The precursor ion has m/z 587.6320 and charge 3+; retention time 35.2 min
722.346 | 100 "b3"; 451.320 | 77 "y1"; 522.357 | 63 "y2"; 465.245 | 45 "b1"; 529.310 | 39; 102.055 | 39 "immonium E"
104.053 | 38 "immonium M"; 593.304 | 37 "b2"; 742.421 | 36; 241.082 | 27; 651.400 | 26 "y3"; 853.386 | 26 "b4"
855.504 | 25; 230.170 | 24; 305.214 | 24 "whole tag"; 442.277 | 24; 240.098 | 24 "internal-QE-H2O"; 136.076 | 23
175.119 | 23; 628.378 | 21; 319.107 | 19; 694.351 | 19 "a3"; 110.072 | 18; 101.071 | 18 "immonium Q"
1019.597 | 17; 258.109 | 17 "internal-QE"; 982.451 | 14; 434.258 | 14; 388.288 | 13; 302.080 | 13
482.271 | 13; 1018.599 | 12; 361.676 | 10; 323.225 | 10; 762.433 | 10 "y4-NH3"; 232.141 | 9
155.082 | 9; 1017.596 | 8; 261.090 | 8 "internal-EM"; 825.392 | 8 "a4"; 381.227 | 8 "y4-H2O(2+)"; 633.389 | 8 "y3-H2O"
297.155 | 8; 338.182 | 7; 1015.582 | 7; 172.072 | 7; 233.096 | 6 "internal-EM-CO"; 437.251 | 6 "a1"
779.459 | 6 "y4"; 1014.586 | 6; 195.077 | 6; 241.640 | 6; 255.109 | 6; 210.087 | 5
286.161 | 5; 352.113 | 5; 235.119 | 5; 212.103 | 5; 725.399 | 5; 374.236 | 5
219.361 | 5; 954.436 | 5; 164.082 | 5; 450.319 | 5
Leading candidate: [+304.2071]-C[+57.0215]QEMEQEAK[+304.2071], probability 0.99
Chemical formula: C60[13C]14H123N15[15N]4O25S2
Calculated monoisotopic mass: 1759.8730 Da
Cleavages seen: 8 of 8
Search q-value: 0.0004
Precursor neutral mass: 1759.874 Da
Stretches of unproven order: none

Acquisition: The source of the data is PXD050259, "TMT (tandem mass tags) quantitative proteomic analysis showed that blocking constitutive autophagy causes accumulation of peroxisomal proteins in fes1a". The biological material was derived from Arabidopsis thaliana. The sample: material: seedlings; medium: MS solid medium. Digestion: trypsin. Recorded with HCD fragmentation (instrument: Q Exactive HF).